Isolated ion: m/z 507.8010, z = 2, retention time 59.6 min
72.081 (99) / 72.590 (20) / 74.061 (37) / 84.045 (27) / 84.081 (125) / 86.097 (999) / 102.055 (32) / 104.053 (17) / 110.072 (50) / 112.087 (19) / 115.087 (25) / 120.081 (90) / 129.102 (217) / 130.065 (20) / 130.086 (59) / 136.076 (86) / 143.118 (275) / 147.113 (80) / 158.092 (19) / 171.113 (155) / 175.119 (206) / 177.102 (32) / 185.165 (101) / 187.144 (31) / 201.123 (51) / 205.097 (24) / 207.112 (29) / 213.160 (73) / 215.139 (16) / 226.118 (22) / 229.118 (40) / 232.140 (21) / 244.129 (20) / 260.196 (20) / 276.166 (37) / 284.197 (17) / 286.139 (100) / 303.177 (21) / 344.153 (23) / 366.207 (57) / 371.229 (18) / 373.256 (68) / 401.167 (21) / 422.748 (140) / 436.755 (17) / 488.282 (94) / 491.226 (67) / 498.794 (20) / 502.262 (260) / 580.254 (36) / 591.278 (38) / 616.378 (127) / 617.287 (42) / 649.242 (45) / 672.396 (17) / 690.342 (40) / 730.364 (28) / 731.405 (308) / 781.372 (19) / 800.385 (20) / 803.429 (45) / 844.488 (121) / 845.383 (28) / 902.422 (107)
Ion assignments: {"y1": 175.119, "y3": 373.256, "y4": 488.282, "y5": 616.378, "y6": 731.405, "y6(2+)": 366.207, "y7": 844.488, "y7(2+)": 422.748, "b2": 171.113, "b3": 284.197, "y1-NH3": 158.092, "a2": 143.118, "precursor-H2O(2+)": 498.794, "internal ID-CO": 201.123, "internal ID": 229.118, "internal DK": 244.129, "V immonium": 72.081, "K-NH3 immonium": 84.081, "L/I immonium": 86.097, "R-NH3 immonium": 112.087}
Peptide call: GLIDKDVVR [0.99]
Error: +0.5 ppm | Share of listed intensity explained: 58% | Backbone bonds with an ion: 6 of 8 | Precursor neutral mass: 1013.587 Da | Order not fixed by the main ion series: G1-L2
Probable co-eluting peptide: LGDLDPETR, charge 2, m/z 508.26; its peaks: y2 276.166, b3 286.139, y4 502.262, y5 617.287, y8 902.422

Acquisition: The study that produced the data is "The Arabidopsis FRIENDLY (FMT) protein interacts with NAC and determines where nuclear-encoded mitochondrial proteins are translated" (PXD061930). Sample origin: Arabidopsis thaliana. Sample conditions: material: seedlings; time: 8 days growth, 6 h biotin labelling; medium: liquid medium; extract: streptavidin-purified biotinylated proteins, on-bead trypsin digest. Digested with trypsin. Recorded on Q Exactive Plus.